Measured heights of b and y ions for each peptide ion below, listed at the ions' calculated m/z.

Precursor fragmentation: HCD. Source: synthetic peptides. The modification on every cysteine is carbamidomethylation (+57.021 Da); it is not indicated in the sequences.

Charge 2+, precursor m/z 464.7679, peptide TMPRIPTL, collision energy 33
- 132.102(11) y1
- 233.095(5) b2
- 233.150(1) y2
- 330.202(4) y3
- 348.724(3) y6++
- 443.286(1) y4
- 486.249(2) b4
- 599.333(2) b5
- 696.440(100) y6
- 797.434(2) b7

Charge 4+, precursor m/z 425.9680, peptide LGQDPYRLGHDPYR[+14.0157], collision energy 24
- 171.113(7) b2
- 189.135(2) y1
- 225.129(3) y3++
- 282.642(1) y4++
- 299.171(1) b3
- 351.172(3) y5++
- 352.198(1) y2
- 379.865(1) b10+++
- 414.198(4) b4
- 418.207(3) b11+++
- 429.891(43) y10+++
- 449.251(28) y3
- 468.234(11) y11+++
- 504.913(12) b13+++
- 510.920(9) y12+++
- 511.251(5) b5
- 514.275(1) y8++
- 529.927(100) y13+++
- 564.278(6) y4
- 595.807(3) y9++
- 644.333(51) y10++
- 701.337(1) y5
- 701.847(34) y11++
- 830.416(1) b7

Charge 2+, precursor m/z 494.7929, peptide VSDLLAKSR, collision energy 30
- 175.119(12) y1
- 187.108(20) b2
- 262.151(12) y2
- 287.687(6) y5++
- 302.135(42) b3
- 344.229(24) y6++
- 390.246(19) y3
- 401.743(33) y7++
- 415.219(17) b4
- 445.259(100) y8++
- 461.283(80) y4
- 528.303(4) b5
- 574.367(71) y5
- 599.340(2) b6
- 687.451(23) y6
- 802.478(44) y7
- 814.467(1) b8
- 889.510(37) y8

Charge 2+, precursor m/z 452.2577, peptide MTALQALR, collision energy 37
- 175.119(51) y1
- 233.095(15) b2
- 288.203(9) y2
- 304.133(5) b3
- 359.240(31) y3
- 487.299(53) y4
- 600.383(54) y5
- 671.420(100) y6
- 772.468(60) y7

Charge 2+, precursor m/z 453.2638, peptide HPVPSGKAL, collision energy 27
- 132.102(13) y1
- 203.139(29) y2
- 235.119(46) b2
- 286.674(11) y6++
- 331.234(4) y3
- 334.187(26) b3
- 352.198(14) b7++
- 384.734(14) y8++
- 387.716(55) b8++
- 431.240(1) b4
- 475.287(2) y5
- 518.272(10) b5
- 572.340(100) y6
- 575.294(31) b6
- 671.409(19) y7
- 703.389(24) b7
- 768.461(48) y8
- 774.426(4) b8

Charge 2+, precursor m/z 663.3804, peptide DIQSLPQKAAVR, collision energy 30
- 229.118(9) b2
- 357.177(12) b3
- 385.238(6) y7++
- 441.780(2) y8++
- 444.209(14) b4
- 485.296(1) y9++
- 544.357(2) y5
- 549.325(7) y10++
- 557.293(2) b5
- 605.867(2) y11++
- 672.415(3) y6
- 769.468(100) y7
- 882.552(8) y8
- 969.584(24) y9
- 1097.643(8) y10

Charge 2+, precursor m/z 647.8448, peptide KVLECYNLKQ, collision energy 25
- 147.076(48) y1
- 228.171(9) b2
- 275.171(30) y2
- 341.255(9) b3
- 388.255(9) y3
- 454.221(4) b7++
- 470.297(9) b4
- 574.810(17) b9++
- 630.328(13) b5
- 665.362(9) y5
- 793.391(13) b6
- 825.392(17) y6
- 907.434(22) b7
- 954.435(22) y7
- 1020.518(100) b8
- 1067.519(57) y8
- 1148.613(43) b9
- 1166.587(22) y9

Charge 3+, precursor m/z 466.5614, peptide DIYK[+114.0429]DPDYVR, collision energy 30
- 175.119(10) y1
- 229.118(13) b2
- 274.187(8) y2
- 325.169(19) y5++
- 382.682(1) y6++
- 392.182(1) b3
- 437.251(34) y3
- 503.751(12) y7++
- 552.278(20) y4
- 585.283(34) y8++
- 634.320(1) b4
- 649.330(100) y5
- 749.346(1) b5
- 764.357(43) y6
- 1006.495(5) y7

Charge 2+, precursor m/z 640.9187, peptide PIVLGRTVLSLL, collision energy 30
- 132.102(12) y1
- 211.144(100) b2
- 245.186(28) y2
- 310.213(53) b3
- 332.218(6) y3
- 369.237(4) b7++
- 418.771(17) b8++
- 423.297(11) b4
- 445.302(2) y4
- 475.313(22) b9++
- 518.829(46) b10++
- 575.371(4) b11++
- 636.419(3) b6
- 737.467(5) b7
- 801.519(3) y7
- 836.535(19) b8
- 858.541(45) y8
- 949.619(34) b9
- 971.625(55) y9
- 1036.651(44) b10
- 1070.693(100) y10
- 1149.735(13) b11
- 1183.777(14) y11

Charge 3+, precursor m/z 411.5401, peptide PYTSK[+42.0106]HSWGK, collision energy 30
- 147.113(50) y1
- 204.134(73) y2
- 261.123(28) b2
- 307.656(15) y5++
- 362.171(8) b3
- 378.687(16) b6++
- 390.214(33) y3
- 392.709(18) y6++
- 436.225(50) y7++
- 477.246(82) y4
- 486.749(100) y8++
- 568.280(61) y9++
- 614.305(50) y5
- 784.410(27) y6
- 871.442(56) y7
- 972.490(24) y8

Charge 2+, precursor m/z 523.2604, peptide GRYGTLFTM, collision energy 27
- 150.058(39) y1
- 214.130(2) b2
- 251.106(68) y2
- 324.677(1) b6++
- 398.174(3) y3
- 398.211(2) b7++
- 434.215(1) b4
- 448.735(10) b8++
- 535.262(6) b5
- 648.346(43) b6
- 795.415(100) b7
- 896.462(33) b8

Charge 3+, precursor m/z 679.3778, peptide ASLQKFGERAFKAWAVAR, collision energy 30
- 159.076(10) b2
- 175.119(24) y1
- 400.219(5) b4
- 416.262(10) y4
- 588.343(14) y10++
- 602.341(14) y5
- 618.330(5) b11++
- 673.378(52) y6
- 675.382(5) b6
- 681.375(43) y12++
- 682.378(10) b12++
- 717.896(5) b13++
- 754.910(100) y13++
- 801.473(10) y7
- 810.936(5) b14++
- 818.957(100) y14++
- 882.986(67) y15++
- 939.529(19) y16++

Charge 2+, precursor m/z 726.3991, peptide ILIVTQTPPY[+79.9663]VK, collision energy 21
- 147.113(4) y1
- 227.175(29) b2
- 246.181(4) y2
- 340.259(32) b3
- 439.328(21) b4
- 507.239(4) y8++
- 540.376(11) b5
- 556.773(5) y9++
- 586.264(4) y4
- 613.315(25) y10++
- 668.434(18) b6
- 669.857(5) y11++
- 683.316(100) y5
- 769.482(40) b7
- 784.364(44) y6
- 912.423(5) y7
- 1013.470(53) y8
- 1112.539(33) y9
- 1206.617(4) b10
- 1225.623(15) y10
- 1305.685(3) b11

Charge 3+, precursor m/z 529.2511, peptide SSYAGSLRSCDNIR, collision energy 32
- 175.071(7) b2
- 175.119(4) y1
- 338.135(3) b3
- 402.246(9) y3
- 517.273(3) y4
- 560.780(7) y9++
- 589.291(77) y10++
- 624.809(100) y11++
- 677.304(1) y5
- 706.341(67) y12++
- 749.857(11) y13++
- 764.336(4) y6